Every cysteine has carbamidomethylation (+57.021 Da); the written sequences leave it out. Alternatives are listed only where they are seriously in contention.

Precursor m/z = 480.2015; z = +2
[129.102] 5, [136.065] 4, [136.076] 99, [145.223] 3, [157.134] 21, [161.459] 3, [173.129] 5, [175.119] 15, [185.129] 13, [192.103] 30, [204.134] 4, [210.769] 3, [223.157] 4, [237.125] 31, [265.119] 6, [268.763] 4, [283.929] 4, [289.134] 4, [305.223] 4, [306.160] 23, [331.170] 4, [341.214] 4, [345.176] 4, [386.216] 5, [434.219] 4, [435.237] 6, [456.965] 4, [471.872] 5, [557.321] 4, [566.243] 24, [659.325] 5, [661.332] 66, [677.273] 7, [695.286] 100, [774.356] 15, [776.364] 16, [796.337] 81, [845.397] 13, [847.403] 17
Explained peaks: 175.119 y_1+ +R, 306.160 y_2+ +M, 566.243 y_4+ +ME, 695.286 y_5+ +E, 796.337 y_6+ +T, 265.119 b_2+ +YT, 289.134 y_2-NH3+, 677.273 y_5-H2O+, 237.125 a_2+, 136.076 imm. Y
Assignment: YTEMEMR (secure, 99%)
Molecular formula: C39H62N10O14S2
Precursor error: -0.4 ppm
Intensity explained: 58%
Neutral mass: 958.388 Da

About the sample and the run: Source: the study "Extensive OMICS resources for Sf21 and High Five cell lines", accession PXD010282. Organisms in this study: Spodoptera frugiperda and Trichoplusia ni. The sample: strain: High Five; material: cells; extract: tryptic peptides, high pH reversed-phase prefractionated; method: MaxQuant Andromeda peak list, HCD FTMS. Enzyme used for proteolysis: trypsin. Where isotope peaks gave a fragment's charge, it was converted to its singly charged m/z.